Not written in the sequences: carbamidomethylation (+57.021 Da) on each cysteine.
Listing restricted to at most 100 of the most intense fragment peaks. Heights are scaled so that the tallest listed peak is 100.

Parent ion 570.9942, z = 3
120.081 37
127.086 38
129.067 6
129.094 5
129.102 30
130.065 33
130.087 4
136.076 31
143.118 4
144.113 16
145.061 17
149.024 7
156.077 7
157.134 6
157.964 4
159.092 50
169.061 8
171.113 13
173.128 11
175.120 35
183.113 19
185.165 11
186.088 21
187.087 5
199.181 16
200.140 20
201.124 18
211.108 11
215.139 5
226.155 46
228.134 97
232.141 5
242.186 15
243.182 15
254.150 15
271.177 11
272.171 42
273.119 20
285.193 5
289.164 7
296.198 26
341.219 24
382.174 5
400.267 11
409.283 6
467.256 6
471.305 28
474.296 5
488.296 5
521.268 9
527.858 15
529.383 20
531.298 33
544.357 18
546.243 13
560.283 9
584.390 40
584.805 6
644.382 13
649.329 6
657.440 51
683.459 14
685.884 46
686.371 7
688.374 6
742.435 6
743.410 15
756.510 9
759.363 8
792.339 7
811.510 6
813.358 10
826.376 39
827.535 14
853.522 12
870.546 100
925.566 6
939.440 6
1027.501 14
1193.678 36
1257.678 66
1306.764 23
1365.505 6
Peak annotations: 175.120 [y1], 272.171 [y2], 400.267 [y3], 471.305 [y4], 584.390 [y5], 683.459 [y6], 811.510 [y7], 925.566 [y8], 1257.678 [y11], 685.884 [y12²⁺], 228.134 [b2], 341.219 [b3], 1193.678 [y11-CH4SO], 1306.764 [y12-CH4SO], 211.108 [b2-NH3], 200.140 [a2]
Sequences that fit:
#1 LNILGQM(ox)NQVIAKPR: confident, 99%
Formula: C74H131N23O21S | Precursor mass error: -0.2 ppm | Protein match: Polyribonucleotide nucleotidyltransferase (pnp, Q9HV59) | Protein's organism: Pseudomonas aeruginosa | Neutral mass: 1709.961 Da | Order taken from the database: L1-N2, G5-M7

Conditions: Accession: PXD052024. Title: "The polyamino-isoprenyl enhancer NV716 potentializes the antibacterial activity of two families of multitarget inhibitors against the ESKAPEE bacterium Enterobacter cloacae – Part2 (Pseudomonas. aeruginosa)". Sample from Pseudomonas aeruginosa BWHPSA046. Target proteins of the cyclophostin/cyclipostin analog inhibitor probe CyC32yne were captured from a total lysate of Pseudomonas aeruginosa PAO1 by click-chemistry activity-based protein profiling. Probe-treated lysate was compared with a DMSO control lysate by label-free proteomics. Sample conditions: strain: PAO1; material: total cell lysate; extract: streptavidin enrichment of desthiobiotin-clicked proteins. The protease here was trypsin. The measurements were made on Q Exactive Plus. The peak lists were processed by MaxQuant, which moves fragments of known charge to their 1+ m/z.